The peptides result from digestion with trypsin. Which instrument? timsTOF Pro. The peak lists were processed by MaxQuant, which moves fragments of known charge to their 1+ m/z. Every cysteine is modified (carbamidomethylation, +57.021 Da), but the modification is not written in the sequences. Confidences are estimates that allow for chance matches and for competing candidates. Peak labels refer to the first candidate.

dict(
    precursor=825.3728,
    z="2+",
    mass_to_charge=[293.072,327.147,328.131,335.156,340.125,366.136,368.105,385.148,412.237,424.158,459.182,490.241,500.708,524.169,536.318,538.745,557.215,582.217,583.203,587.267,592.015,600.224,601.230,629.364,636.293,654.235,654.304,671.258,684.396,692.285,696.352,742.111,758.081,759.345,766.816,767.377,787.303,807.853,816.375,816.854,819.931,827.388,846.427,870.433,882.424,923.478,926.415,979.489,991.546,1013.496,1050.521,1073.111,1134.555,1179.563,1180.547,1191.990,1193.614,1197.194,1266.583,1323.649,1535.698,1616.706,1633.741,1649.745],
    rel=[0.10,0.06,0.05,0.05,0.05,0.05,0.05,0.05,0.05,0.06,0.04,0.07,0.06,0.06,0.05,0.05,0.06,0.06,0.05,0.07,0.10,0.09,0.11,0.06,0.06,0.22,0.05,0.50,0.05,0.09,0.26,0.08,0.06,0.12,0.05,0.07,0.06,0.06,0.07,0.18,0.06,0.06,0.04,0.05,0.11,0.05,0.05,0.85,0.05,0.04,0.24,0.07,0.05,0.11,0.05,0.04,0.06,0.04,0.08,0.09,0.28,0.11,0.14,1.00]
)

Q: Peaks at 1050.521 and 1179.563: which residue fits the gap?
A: Observed difference: 129.042. Matching residue: glutamate (E). Residue mass: 129.043.

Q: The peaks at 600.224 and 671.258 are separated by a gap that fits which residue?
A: The spacing comes out at 71.034. That corresponds to alanine (A), residue mass 71.037.

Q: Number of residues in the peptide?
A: Peptide length = 14 residues.

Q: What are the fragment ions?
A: y4 at 536.318, y5 +C at 696.352, y6 +W at 882.424, y7 +P at 979.489, y7++ at 490.241, y8 +A at 1050.521, y9 +E at 1179.563, y10 +S at 1266.583, y13 +PDG at 1535.698, b6 at 600.224, b7 +A at 671.258, y13-H2O++ at 759.345, b4-H2O at 366.136, b6-H2O at 582.217, b6-NH3 at 583.203, b7-NH3 at 654.235, parent-H2O++ at 816.375, parent-NH3++ at 816.854, parent at 1649.745, int PDGSEA at 557.215, int PWCFT at 692.285

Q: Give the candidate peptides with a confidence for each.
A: NPDGSEAPWCFTLR
Posterior probability: 0.99

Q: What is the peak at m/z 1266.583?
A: It is y10 at m/z 1266.583: the last 10 residues (SEAPWCFTLR), charge 1+.

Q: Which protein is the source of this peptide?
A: Hepatocyte growth factor-like protein (MST1, P26927), residues 334 to 347.

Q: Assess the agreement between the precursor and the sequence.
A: m/z calculated: 825.3725. Resulting error: +0.4 ppm.

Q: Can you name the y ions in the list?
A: y4, y5, y6, y7, y8, y9, y10 and y13.